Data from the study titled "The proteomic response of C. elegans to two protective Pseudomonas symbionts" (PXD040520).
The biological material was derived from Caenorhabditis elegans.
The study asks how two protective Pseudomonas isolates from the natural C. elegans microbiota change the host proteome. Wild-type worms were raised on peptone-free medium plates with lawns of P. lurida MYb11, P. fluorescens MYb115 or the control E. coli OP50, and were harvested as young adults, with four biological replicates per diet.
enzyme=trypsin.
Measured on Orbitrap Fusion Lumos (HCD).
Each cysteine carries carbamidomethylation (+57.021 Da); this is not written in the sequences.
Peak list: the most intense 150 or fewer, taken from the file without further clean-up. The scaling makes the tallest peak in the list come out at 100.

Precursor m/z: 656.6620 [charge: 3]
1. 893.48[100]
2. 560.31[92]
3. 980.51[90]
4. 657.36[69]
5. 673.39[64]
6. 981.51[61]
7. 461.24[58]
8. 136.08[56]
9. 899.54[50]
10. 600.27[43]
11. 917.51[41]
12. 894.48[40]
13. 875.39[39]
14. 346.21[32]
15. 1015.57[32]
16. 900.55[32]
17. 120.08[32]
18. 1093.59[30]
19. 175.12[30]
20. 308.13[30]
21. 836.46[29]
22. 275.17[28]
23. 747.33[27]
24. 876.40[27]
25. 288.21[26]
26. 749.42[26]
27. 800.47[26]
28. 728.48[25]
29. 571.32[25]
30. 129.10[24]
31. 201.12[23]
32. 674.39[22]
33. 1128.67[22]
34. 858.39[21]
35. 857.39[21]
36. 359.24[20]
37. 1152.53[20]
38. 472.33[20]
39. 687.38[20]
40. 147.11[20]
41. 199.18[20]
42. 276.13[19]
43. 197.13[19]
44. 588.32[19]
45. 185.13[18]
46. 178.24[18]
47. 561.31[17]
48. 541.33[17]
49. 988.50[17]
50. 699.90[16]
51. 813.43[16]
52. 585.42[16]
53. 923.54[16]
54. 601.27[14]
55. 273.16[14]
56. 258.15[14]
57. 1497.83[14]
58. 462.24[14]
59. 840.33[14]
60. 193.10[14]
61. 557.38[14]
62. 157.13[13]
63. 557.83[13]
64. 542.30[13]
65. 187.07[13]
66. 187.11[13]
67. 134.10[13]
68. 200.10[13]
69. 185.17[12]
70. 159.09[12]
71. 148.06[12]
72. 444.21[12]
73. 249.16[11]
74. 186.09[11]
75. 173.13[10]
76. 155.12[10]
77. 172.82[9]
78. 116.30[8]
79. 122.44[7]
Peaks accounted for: 147.11 y1 +K; 275.17 y2 +Q; 346.21 y3 +A; 461.24 y4 +D; 560.31 y5 +V; 673.39 y6 +I; 836.46 y7 +Y; 893.48 y8 +G; 980.51 y9 +S; 1093.59 y10 +L; 185.13 b2 +LA; 600.27 b6; 747.33 b7 +F; 875.39 b8 +Q; 129.10 y1-18; 258.15 y2-17; 444.21 y4-17; 542.30 y5-18; 857.39 b8-18; 157.13 a2; 173.13 internal-LS-28; 187.07 internal-DA; 200.10 internal-AQ; 201.12 internal-LS; 276.13 internal-FQ; 308.13 internal-SGY; 120.08 imm F; 136.08 imm Y; 462.24 y4 M+1; 561.31 y5 M+1; 601.27 b6 M+1; 858.39 b8-18 M+1; 876.40 b8 M+1; 894.48 y8 M+1; 981.51 y9 M+1
What it could be:
- LAQDGDFQLSGYIVDAQK (near certain)
Elemental formula: C87H134N22O30
Monoisotopic mass: 1966.9636 Da
Precursor error: +0.3 ppm
Matched intensity: 57%
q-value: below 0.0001
Observed mass: 1966.964 Da